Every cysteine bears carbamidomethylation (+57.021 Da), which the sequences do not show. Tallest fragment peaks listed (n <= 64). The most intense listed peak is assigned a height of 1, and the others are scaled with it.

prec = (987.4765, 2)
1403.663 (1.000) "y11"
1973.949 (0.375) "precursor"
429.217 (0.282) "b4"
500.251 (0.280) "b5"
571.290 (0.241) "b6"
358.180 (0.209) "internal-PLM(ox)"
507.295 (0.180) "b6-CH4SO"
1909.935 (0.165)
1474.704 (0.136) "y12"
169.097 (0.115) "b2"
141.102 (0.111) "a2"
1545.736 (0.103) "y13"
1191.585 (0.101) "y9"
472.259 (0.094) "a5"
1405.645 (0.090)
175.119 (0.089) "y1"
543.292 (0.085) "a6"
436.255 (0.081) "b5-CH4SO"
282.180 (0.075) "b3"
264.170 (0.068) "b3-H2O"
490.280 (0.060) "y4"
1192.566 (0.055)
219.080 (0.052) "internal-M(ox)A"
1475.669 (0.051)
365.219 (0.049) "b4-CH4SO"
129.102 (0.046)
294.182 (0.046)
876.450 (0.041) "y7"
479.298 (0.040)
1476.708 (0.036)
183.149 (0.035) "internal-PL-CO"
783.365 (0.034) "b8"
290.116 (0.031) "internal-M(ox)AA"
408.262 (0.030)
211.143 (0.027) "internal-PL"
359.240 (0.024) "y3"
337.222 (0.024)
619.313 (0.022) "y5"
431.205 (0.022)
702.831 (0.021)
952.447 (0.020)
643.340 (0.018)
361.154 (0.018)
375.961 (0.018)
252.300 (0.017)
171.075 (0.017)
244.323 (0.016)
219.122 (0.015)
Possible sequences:
* APLM(ox)AAPDWEEKEMALR (confidence 99%)
Modifications: oxidation on M4
Molecular formula: C86H136N22O27S2
Mass error: -0.1 ppm
Intensity explained: 84%
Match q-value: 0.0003
Measured neutral mass: 1972.938 Da
Residues the ladder does not order: A1-P2, P7-D8, W9-E10, E11-K12, A15-L16

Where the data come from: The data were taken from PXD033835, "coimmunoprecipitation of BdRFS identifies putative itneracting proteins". Origin (species): Brachypodium distachyon. Experimental condition: material: leaf; health: healthy; extract: co-immunoprecipitation eluate, in-gel trypsin digest. The proteins underwent trypsin digestion. Analysis was carried out on Q Exactive HF. Fragment m/z values are singly charged equivalents where a charge could be assigned, and as recorded otherwise.